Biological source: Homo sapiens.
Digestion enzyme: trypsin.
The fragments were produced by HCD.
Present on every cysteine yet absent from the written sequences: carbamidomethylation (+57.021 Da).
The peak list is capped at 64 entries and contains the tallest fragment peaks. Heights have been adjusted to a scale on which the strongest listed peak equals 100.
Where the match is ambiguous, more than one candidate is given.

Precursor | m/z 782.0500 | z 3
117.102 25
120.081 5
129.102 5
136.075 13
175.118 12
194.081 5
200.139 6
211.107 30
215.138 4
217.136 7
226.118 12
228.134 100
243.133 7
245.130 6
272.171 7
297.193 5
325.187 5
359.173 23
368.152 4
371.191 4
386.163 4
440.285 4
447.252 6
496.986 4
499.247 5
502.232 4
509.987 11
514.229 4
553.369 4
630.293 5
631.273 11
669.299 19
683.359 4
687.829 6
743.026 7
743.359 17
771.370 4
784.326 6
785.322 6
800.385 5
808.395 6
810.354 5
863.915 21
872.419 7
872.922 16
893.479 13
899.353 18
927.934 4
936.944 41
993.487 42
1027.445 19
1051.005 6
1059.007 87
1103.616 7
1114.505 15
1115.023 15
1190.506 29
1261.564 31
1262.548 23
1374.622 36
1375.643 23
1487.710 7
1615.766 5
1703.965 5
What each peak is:
175.118  y1
669.299  y5
784.326  y6
899.353  y7
1027.445  y8
514.229  y8 2+
1190.506  y9
1261.564  y10
631.273  y10 2+
1374.622  y11
687.829  y11 2+
1487.710  y12
1615.766  y13
808.395  y13 2+
872.419  y14 2+
936.944  y15 2+
993.487  y16 2+
1059.007  y17 2+
228.134  b2
359.173  b3
863.915  y14-NH3 2+
927.934  y15-H2O 2+
1114.505  y18-NH3 2+
211.107  b2-NH3
200.139  a2
215.138  internal LE-CO
217.136  internal ML-CO
243.133  internal LE
245.130  internal ML
368.152  internal EQQ-H2O
371.191  internal LEQ
386.163  internal EQQ
499.247  internal LEQQ
502.232  internal QMLE
120.081  imm(F)
136.075  imm(Y)
Suggested sequence: VQMLEQQILAYKDDFMSER (secure, 99%)
Chemical formula: C102H162N26O33S2
Error: +1.8 ppm
Share of listed intensity explained: 72%
Bonds covered: 14 of 18
Observed mass: 2343.128 Da
Residues the ladder does not order: V1-Q2, F15-E18